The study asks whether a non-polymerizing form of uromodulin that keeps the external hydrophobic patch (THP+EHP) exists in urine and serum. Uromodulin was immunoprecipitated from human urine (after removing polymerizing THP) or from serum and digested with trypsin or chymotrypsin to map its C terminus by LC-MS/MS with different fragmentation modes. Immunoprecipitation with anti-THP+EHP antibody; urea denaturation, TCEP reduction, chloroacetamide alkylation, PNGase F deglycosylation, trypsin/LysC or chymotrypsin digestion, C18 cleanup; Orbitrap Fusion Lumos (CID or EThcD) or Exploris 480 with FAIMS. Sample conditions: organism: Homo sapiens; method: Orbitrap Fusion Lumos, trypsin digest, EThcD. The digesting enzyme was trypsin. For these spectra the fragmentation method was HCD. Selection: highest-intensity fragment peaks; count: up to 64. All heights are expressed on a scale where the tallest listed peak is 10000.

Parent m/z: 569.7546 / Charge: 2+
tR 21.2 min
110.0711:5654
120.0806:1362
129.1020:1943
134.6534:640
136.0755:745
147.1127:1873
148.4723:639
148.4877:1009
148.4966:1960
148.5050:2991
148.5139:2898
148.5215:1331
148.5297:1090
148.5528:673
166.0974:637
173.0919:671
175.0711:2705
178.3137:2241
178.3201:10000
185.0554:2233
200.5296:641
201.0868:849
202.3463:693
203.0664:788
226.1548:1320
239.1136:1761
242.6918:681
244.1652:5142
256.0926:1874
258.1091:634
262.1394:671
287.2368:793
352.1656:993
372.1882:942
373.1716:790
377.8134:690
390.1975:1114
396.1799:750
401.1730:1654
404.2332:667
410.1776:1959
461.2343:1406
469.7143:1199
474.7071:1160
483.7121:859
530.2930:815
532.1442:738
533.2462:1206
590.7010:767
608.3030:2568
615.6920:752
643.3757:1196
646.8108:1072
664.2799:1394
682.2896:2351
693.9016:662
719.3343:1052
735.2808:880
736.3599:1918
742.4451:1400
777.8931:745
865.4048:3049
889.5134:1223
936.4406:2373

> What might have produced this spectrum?
DSAEQFAQDK (0.99)

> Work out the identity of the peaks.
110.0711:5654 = ?
120.0806:1362 = immonium F
129.1020:1943 = y1-H2O
134.6534:640 = ?
136.0755:745 = ?
147.1127:1873 = y1
148.4723:639 = ?
148.4877:1009 = ?
148.4966:1960 = ?
148.5050:2991 = ?
148.5139:2898 = ?
148.5215:1331 = ?
148.5297:1090 = ?
148.5528:673 = ?
166.0974:637 = ?
173.0919:671 = ?
175.0711:2705 = a2
178.3137:2241 = ?
178.3201:10000 = ?
185.0554:2233 = b2-H2O
200.5296:641 = ?
201.0868:849 = ?
202.3463:693 = ?
203.0664:788 = b2
226.1548:1320 = ?
239.1136:1761 = ?
242.6918:681 = ?
244.1652:5142 = ?
256.0926:1874 = b3-H2O
258.1091:634 = ?
262.1394:671 = y2
287.2368:793 = ?
352.1656:993 = ?
372.1882:942 = y3-H2O
373.1716:790 = y3-NH3
377.8134:690 = ?
390.1975:1114 = y3
396.1799:750 = ?
401.1730:1654 = ?
404.2332:667 = ?
410.1776:1959 = ?
461.2343:1406 = y4
469.7143:1199 = ?
474.7071:1160 = ?
483.7121:859 = ?
530.2930:815 = ?
532.1442:738 = ?
533.2462:1206 = ?
590.7010:767 = ?
608.3030:2568 = y5
615.6920:752 = ?
643.3757:1196 = ?
646.8108:1072 = ?
664.2799:1394 = ?
682.2896:2351 = ?
693.9016:662 = ?
719.3343:1052 = y6-NH3
735.2808:880 = ?
736.3599:1918 = y6
742.4451:1400 = ?
777.8931:745 = ?
865.4048:3049 = y7
889.5134:1223 = ?
936.4406:2373 = y8

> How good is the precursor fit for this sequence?
A theoretical m/z of 569.7542 puts the error at +0.7 ppm.